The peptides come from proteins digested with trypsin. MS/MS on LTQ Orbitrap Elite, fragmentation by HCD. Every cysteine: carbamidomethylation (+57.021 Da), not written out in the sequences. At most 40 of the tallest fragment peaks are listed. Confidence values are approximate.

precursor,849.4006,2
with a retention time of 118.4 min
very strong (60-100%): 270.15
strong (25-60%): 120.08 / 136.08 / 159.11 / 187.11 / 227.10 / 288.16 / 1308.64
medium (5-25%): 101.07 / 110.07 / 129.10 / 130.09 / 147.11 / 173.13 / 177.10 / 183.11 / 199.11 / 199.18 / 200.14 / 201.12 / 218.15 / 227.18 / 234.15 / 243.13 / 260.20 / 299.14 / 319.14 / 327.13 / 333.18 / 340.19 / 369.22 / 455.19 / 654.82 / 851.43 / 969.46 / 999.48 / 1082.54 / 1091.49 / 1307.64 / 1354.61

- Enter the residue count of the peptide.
  A total of 13 residues.

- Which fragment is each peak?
  147.11 → y1
260.20 → y2
999.48 → y8
327.13 → b2
455.19 → b3
1091.49 → b8
129.10 → y1-18
130.09 → y1-17
299.14 → a2
101.07 → immonium Q
136.08 → immonium Y

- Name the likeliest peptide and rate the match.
  YYQMLTQYESMIK [very strong, 99%]